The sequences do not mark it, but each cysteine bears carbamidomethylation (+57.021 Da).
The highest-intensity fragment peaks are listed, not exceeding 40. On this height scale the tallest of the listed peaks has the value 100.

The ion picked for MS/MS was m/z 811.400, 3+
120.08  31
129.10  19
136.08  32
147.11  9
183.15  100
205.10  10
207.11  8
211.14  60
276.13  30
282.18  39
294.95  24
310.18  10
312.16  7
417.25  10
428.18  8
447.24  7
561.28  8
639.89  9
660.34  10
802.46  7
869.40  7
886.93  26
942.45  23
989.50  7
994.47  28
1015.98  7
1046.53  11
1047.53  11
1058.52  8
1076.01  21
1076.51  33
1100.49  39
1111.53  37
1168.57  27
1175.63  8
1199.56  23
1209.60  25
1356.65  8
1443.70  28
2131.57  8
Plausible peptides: {"PLAYSQETVSFYEDLKNHYK": "99%"}
Mods: none
Chemical formula: C112H162N26O35
Intensity explained: 73%
Cleavages seen: 13 of 19
Protein: Multiple inositol polyphosphate phosphatase 1 (MINPP1, Q9UNW1)
Position in protein: 444-463
Taxon: Homo sapiens
Measured neutral mass: 2431.178 Da
Residues whose order the peaks leave open: P1-L2, S5-Q6, E7-V9, E13-D14, L15-K16
Explained peaks: imm F at 120.08, y1-H2O at 129.10, imm Y at 136.08, y1 at 147.11, a2 at 183.15, b2 at 211.14, b3 at 282.18, y2 at 310.18, y3 at 447.24, y4 at 561.28, b6 at 660.34, y6 at 802.46, y14 2+ at 886.93, y15-NH3 2+ at 942.45, b9 at 989.50, y16 2+ at 994.47, y8 at 1046.53, y8 M+1 at 1047.53, b10-H2O at 1058.52, y17 2+ at 1076.01, b10 at 1076.51, y18 2+ at 1111.53, y9 at 1209.60, y10 at 1356.65, y11 at 1443.70

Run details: Sample source (organism): Homo sapiens. Peptides were fragmented with HCD.